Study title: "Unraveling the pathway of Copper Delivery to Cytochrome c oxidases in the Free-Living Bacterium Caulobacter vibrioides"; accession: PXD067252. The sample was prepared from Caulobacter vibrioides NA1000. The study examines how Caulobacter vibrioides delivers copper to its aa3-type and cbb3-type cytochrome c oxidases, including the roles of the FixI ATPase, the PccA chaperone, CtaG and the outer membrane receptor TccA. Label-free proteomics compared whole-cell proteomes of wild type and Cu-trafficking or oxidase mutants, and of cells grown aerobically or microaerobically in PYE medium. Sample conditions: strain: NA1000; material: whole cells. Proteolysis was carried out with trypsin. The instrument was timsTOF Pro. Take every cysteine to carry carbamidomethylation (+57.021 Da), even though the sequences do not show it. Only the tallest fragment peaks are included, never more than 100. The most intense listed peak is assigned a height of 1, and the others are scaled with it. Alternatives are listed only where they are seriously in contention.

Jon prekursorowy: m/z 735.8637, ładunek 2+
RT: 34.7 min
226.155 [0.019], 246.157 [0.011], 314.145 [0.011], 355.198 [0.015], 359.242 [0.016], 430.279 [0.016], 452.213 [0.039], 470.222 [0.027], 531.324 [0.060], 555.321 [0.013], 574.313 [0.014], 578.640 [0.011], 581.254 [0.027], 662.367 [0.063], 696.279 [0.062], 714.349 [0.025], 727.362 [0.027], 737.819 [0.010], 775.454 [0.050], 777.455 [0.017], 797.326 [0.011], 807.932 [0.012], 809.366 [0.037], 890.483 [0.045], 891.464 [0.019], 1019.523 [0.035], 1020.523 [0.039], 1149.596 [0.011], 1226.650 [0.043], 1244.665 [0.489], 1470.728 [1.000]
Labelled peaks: 246.157 [y2 +AR]; 359.242 [y3 +I]; 430.279 [y4 +A]; 531.324 [y5 +T]; 662.367 [y6 +M]; 775.454 [y7 +L]; 890.483 [y8 +D]; 1019.523 [y9 +E]; 574.313 [y10++ +K]; 1244.665 [y11 +P]; 452.213 [b4]; 581.254 [b5 +E]; 696.279 [b6 +D]; 809.366 [b7 +L]; 1226.650 [y11-H2O]; 727.362 [precursor-NH3++]; 1470.728 [precursor]; 226.155 [internal-PK]; 355.198 [internal-PKE]; 714.349 [internal-PKEDLM]; 1020.523 [y9 isotope]
Interpretation: [-18.0106]-EDPKEDLMTAIAR, favoured, 70%